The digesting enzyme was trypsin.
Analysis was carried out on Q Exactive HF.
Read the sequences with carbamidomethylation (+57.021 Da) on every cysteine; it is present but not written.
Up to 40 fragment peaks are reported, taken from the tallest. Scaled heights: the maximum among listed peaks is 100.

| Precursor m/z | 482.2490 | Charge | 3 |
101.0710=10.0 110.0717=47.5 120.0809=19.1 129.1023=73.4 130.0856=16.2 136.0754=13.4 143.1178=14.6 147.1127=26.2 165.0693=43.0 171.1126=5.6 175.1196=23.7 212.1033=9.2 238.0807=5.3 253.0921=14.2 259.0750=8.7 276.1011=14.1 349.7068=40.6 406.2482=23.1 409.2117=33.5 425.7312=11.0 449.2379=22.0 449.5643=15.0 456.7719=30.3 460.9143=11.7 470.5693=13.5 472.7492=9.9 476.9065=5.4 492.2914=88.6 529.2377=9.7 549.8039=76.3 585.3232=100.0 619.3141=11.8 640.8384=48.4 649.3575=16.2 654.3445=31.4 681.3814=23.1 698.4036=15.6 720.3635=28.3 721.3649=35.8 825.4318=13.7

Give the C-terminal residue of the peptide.
It is arginine (R).

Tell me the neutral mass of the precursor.
The expression (m/z − 1.00728) × 3 evaluates to 1443.725 Da.

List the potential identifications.
M(+15.99)QADATLPAAQRR
Probability: 0.99

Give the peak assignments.
101.0710 = imm. Q; 175.1196 = y1; 212.1033 = b2-CH4SO; 259.0750 = b2-NH3; 276.1011 = b2; 349.7068 = y6^2; 406.2482 = y7^2; 456.7719 = y8^2; 460.9143 = precursor-CH4SO^3; 492.2914 = y9^2; 549.8039 = y10^2; 585.3232 = y11^2; 640.8384 = y12-NH3^2; 649.3575 = y12^2; 681.3814 = y6-NH3; 698.4036 = y6

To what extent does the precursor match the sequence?
Against the calculated m/z of 482.2490, the error is -0.1 ppm.